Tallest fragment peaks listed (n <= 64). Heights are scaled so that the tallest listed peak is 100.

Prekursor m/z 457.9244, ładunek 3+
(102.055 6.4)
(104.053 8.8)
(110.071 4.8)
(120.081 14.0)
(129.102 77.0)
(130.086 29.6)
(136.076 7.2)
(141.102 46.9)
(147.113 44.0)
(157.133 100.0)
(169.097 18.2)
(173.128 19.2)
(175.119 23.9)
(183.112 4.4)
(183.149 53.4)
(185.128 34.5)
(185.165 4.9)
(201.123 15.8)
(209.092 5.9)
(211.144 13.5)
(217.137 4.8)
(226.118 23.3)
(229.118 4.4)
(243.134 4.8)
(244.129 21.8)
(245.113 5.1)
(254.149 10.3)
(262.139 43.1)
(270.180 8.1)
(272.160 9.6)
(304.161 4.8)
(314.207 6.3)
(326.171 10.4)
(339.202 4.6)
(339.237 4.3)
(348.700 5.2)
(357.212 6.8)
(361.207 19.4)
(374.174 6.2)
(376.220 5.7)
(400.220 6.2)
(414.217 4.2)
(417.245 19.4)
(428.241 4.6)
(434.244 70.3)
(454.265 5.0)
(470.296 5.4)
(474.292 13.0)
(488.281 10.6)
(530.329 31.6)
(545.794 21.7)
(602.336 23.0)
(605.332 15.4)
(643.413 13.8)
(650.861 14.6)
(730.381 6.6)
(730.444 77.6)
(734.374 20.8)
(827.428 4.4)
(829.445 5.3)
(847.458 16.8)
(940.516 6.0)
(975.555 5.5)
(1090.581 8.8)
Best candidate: APIDKLEMLVDK - firm, 99%
Elemental formula: C61H106N14O19S
Share of listed intensity explained: 51%
Bond coverage: 11 of 11
Protein: Glutamate--ammonia ligase, catalytic domain protein (glnA, C7G5D7)
Organism: Roseburia intestinalis
Order not shown by the fragments: none
Annotated peaks: 147.113 y1; 262.139 y2; 361.207 y3; 474.292 y4; 605.332 y5; 734.374 y6; 847.458 y7; 975.555 y8; 488.281 y8++; 1090.581 y9; 545.794 y9++; 602.336 y10++; 650.861 y11++; 434.244 y11+++; 169.097 b2; 129.102 y1-H2O; 130.086 y1-NH3; 244.129 y2-H2O; 245.113 y2-NH3; 829.445 y7-H2O; 254.149 b5-H2O++; 141.102 a2; 326.171 PID internal; 357.212 IDK internal; 374.174 LEM internal; 454.265 PIDK internal; 470.296 IDKL internal; 102.055 immonium E; 104.053 immonium M

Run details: The sample is from Roseburia intestinalis L1-82. Sample details: strain: L1-82; genome: PRJNA30005; medium: YCFA with 0.5% glucose; time: mid-exponential phase. Digested with trypsin. Recorded with HCD fragmentation (instrument: Q Exactive).